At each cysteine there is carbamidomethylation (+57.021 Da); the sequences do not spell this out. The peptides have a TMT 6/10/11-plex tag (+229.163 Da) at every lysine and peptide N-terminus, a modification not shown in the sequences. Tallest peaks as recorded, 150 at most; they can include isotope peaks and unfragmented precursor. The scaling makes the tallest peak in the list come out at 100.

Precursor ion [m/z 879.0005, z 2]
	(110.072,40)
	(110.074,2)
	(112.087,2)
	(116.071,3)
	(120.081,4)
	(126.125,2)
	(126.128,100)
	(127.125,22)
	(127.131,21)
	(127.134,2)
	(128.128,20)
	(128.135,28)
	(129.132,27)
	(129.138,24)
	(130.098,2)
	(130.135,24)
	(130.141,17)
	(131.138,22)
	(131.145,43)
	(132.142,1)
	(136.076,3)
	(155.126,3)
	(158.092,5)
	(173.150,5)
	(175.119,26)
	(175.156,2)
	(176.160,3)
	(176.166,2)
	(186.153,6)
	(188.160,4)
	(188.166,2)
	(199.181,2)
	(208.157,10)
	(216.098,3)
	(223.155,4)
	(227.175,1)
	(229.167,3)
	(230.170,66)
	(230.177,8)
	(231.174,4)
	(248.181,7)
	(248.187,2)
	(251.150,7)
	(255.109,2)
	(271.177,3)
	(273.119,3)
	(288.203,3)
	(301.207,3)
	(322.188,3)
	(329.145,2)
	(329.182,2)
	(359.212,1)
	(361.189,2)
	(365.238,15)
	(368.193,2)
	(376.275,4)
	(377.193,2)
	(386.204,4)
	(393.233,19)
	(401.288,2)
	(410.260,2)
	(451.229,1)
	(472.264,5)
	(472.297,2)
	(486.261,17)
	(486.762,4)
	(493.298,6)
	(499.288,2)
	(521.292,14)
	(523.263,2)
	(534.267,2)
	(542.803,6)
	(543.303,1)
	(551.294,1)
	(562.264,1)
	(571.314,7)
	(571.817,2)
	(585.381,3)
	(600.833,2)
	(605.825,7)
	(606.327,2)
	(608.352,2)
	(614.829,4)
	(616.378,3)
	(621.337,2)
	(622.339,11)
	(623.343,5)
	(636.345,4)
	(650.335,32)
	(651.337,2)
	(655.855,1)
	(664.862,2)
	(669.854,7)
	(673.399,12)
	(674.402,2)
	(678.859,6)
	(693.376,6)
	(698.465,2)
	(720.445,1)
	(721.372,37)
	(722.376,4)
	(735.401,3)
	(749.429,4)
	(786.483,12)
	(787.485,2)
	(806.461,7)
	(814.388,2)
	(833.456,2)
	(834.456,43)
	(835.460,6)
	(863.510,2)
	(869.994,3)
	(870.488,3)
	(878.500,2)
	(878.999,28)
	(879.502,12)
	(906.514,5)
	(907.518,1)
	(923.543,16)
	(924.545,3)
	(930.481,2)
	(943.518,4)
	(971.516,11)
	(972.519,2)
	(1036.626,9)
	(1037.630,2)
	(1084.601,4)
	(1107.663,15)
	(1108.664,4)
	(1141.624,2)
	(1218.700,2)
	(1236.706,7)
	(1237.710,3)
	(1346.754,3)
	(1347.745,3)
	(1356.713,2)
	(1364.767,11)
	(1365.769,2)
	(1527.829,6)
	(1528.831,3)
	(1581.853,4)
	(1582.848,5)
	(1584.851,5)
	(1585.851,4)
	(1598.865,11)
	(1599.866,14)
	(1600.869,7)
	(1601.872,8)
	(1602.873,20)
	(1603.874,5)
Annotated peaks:
110.07,imm H
112.09,imm R-NH3
126.13,tag reporter
126.13,tag reporter
127.13,tag reporter
127.13,tag reporter
127.13,tag reporter
128.13,tag reporter
128.14,tag reporter
129.13,tag reporter
129.14,tag reporter
130.14,tag reporter
130.14,tag reporter
131.14,tag reporter
131.15,tag reporter
132.14,tag reporter M+1
136.08,imm Y
158.09,y1-NH3
175.12,y1
199.18,internal-LL-CO
216.10,internal-SQ
223.16,internal-LH-CO
227.18,internal-LL
230.17,tag ion
231.17,tag ion M+1
251.15,internal-LH
255.11,internal-GSQ-H2O
271.18,y2-NH3
273.12,internal-GSQ
288.20,y2
322.19,internal-ALH
329.15,internal-QEA
329.18,internal-SQL
365.24,a1
386.20,internal-LGSQ
393.23,b1
401.29,y3
451.23,internal-EALH
486.26,b6 2+
486.76,b6 2+ M+1
493.30,a2
521.29,b2
542.80,b7 2+
543.30,b7 2+ M+1
571.31,b8 2+
571.82,b8 2+ M+1
605.83,b9-H2O 2+
606.33,b9-H2O 2+ M+1
614.83,b9 2+
616.38,y5
622.34,a3
623.34,a3 M+1
650.34,b3
651.34,b3 M+1
669.85,b10-H2O 2+
673.40,y6
674.40,y6 M+1
678.86,b10 2+
693.38,a4
721.37,b4
722.38,b4 M+1
735.40,b11 2+
786.48,y7
787.49,y7 M+1
806.46,a5
834.46,b5
835.46,b5 M+1
869.99,p-H2O 2+
870.49,p-H2O 2+ M+1
879.00,p 2+
879.50,p 2+ M+1
906.51,y8-NH3
907.52,y8-NH3 M+1
923.54,y8
924.55,y8 M+1
943.52,a6
971.52,b6
972.52,b6 M+1
1036.63,y9
1037.63,y9 M+1
1084.60,b7
1107.66,y10
1108.66,y10 M+1
1141.62,b8
1218.70,y11-H2O
1236.71,y11
1237.71,y11 M+1
1346.75,y12-H2O
1347.75,y12-NH3
1356.71,b10
1364.77,y12
1365.77,y12 M+1
Sequences that fit:
#1 YQEALHLGSQLLR 0.99
Theoretical neutral mass: 1755.9835 Da
Error: +1.7 ppm
Backbone bonds with an ion: 12 of 12
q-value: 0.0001
Source protein: 26S proteasome non-ATPase regulatory subunit 11 (PSMD11, O00231)
Position in protein: 143-155
Organism: Homo sapiens

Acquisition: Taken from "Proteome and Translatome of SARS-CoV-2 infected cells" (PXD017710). Source species: Homo sapiens. Recorded for this sample: run type: fraction series; material: cells; fraction: 8. Proteolysis: trypsin. MS/MS on Q Exactive HF, fragmentation by HCD.